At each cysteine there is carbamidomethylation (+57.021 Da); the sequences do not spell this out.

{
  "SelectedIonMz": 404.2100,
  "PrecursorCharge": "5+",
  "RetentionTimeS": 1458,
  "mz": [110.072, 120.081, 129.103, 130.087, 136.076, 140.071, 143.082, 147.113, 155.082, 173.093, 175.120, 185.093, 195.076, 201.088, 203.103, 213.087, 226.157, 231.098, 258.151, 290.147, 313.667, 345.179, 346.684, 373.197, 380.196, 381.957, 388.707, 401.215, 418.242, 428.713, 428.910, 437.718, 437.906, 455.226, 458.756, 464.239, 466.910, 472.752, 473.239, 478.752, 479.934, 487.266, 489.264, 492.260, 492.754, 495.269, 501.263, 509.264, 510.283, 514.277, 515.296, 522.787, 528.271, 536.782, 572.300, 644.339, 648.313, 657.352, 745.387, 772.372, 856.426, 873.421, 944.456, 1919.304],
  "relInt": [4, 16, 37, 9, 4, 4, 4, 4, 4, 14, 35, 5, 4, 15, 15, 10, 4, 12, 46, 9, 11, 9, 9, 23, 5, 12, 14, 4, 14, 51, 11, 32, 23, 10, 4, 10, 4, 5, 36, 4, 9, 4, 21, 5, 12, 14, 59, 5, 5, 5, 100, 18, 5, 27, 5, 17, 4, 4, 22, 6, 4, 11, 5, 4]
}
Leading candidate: KTDFQRPAGAAETEPKDR, probability 99%
Modified residues: none | Calculated monoisotopic mass: 2016.0025 Da | Matched intensity: 66% | Bond coverage: 13 of 17 | Neutral mass: 2016.014 Da
Labelled peaks:
y4: 515.296
b9^2+: 501.263
y4^2+: 258.151
y8^2+: 473.239
y1: 175.120
y7^2+: 437.718
b10^2+: 536.782
y6^2+: 373.197
y6: 745.387
y5: 644.339
imm. F: 120.081
internal ET-28: 203.103
internal AE: 201.088
b6^2+: 388.707
b3^2+: 173.093
y3: 418.242
internal ET: 231.098
b9-17^2+: 492.754
y5-18^2+: 313.667
b8-17^2+: 464.239
internal ET-18: 213.087
y2: 290.147
b3: 345.179
b10-17^2+: 528.271
y14^3+: 509.264
b9-18^2+: 492.260
b8^2+: 472.752
b11^2+: 572.300
b6-17^2+: 380.196
internal AA: 143.082
internal PK: 226.157
y3-17: 401.215
b7-17: 856.426

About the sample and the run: Species of origin: Homo sapiens. Protein cleavage by trypsin. Acquired with HCD fragmentation.